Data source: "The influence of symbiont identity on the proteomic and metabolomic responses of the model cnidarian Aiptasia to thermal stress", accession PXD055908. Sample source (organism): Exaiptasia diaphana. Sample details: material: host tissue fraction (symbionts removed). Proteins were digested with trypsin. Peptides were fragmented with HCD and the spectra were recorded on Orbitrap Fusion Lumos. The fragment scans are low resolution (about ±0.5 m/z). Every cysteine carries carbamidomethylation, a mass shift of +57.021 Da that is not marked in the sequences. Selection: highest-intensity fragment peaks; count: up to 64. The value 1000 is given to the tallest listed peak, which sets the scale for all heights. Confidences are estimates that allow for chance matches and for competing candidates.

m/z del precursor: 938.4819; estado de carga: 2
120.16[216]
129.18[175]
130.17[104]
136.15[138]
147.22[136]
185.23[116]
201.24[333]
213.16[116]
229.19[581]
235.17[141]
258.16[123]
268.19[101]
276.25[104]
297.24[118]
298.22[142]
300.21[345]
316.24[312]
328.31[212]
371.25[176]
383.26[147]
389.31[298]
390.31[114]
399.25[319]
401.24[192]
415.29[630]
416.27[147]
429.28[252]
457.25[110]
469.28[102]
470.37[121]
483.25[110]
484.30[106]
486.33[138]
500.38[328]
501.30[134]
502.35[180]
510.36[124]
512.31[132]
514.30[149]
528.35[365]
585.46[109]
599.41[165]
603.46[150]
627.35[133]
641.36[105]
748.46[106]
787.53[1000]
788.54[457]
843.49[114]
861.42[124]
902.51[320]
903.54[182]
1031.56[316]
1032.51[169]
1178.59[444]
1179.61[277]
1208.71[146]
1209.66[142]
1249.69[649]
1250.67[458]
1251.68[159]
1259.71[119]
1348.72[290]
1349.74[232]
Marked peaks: 147.22 y1 +K | 276.25 y2 +E | 389.31 y3 +L | 502.35 y4 +I | 603.46 y5 +T | 787.53 y7 +PS | 902.51 y8 +D | 1031.56 y9 +E | 1178.59 y10 +F | 1249.69 y11 +A | 1348.72 y12 +V | 229.19 b2 +VE | 300.21 b3 +A | 415.29 b4 +D | 528.35 b5 +I | 627.35 b6 +V | 129.18 y1-H2O | 258.16 y2-H2O | 371.25 y3-H2O | 585.46 y5-H2O | 510.36 b5-H2O | 201.24 a2 | 599.41 a6 | 120.16 imm F | 416.27 b4 isotope | 788.54 y7 isotope | 903.54 y8 isotope | 1032.51 y9 isotope | 1179.61 y10 isotope | 1250.67 y11 isotope | 1349.74 y12 isotope
Peptide call: VEADIVAFEDPSTILEK (confidence 99%)
Modified residues: none; Formula: C84H134N18O30; Precursor mass error: -1.1 ppm; Source protein: Dystonin-like (A0A913WYD5); Location: 8320-8336; Protein's organism: Exaiptasia diaphana